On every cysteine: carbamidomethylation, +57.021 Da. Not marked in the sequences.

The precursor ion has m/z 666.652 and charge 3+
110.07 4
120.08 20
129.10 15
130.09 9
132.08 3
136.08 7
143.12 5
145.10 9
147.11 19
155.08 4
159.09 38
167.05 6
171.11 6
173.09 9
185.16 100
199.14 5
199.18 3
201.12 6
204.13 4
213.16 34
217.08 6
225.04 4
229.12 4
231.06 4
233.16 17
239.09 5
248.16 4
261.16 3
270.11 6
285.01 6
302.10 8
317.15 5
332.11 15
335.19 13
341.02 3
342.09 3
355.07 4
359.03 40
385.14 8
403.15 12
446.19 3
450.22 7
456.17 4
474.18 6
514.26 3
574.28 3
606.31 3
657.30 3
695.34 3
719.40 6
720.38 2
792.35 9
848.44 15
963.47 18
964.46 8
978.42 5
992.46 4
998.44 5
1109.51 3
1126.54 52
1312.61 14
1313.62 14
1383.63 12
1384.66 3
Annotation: 147.11 y(1) +K, 248.16 y(2) +T, 335.19 y(3) +S, 450.22 y(4) +N[+0.9840], 606.31 y(5) +R, 719.40 y(6) +L, 848.44 y(7) +E, 963.47 y(8) +D, 1126.54 y(9) +Y, 1312.61 y(10) +W, 1383.63 y(11) +A, 213.16 b(2) +LV, 129.10 y(1)-H2O, 130.09 y(1)-NH3, 1109.51 y(9)-NH3, 185.16 a(2), 143.12 int(VA-CO), 145.10 int(AT-CO), 155.08 int(AT-H2O), 171.11 int(VA), 173.09 int(AT), 217.08 int(TD), 231.06 int(DD), 302.10 int(DDA), 332.11 int(TDD), 403.15 int(ATDD), 514.26 int(DELR), 136.08 immonium Y, 159.09 immonium W, 1313.62 y(10) isotope
Candidate: LVATDDAWYDELRN[+0.9840]STK
ID confidence: confident
Other contenders: n/a
Chemical formula: C87H132N22O32
Theoretical neutral mass: 1996.9378 Da
Share of listed intensity explained: 68%
Backbone bonds with an ion: 12 of 16
Source protein: Phosphate/phosphite/phosphonate ABC transporter, periplasmic binding protein (HMPREF9195_00024, A0AA87TFY4)
Protein positions: 335-351

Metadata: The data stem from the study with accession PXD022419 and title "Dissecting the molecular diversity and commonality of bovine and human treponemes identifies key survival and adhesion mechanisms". Conditions of this sample: material: cell pellet. The protease here was trypsin. The mass spectrometer was Q Exactive.